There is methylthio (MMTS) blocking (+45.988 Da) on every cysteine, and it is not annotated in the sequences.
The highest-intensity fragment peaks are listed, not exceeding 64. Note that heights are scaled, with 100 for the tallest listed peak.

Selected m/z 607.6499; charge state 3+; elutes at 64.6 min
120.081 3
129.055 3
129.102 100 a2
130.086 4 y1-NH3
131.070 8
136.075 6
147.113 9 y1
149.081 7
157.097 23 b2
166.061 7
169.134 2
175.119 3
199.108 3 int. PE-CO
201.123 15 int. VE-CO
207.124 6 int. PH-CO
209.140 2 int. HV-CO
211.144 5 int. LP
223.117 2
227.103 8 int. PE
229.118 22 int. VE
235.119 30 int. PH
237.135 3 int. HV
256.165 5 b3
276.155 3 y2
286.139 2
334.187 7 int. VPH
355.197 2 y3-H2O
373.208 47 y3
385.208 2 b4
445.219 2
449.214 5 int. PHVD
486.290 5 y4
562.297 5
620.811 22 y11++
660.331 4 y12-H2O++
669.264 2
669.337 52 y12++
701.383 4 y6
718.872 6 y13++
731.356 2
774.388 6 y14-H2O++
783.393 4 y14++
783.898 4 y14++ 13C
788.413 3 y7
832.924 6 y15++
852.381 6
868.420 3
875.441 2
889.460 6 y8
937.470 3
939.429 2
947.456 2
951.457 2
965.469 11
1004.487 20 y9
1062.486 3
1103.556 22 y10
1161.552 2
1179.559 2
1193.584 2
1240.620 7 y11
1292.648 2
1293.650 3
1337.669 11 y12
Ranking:
- GVVEVPHVDTSSQLPEK (confident)
Modifications: none
Calculated mass: 1819.9316 Da
Error: -2.0 ppm
Bond coverage: 14 of 16
From protein: Uncharacterized protein (AXG93_4360s1130, A0A176W1C0)
Neutral mass: 1819.928 Da
Order not fixed by the main ion series: G1-V2, S12-Q13

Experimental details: Source species: Marchantia polymorpha. Proteolysis was carried out with trypsin. Spectra from Orbitrap Exploris 480, fragmentation method HCD.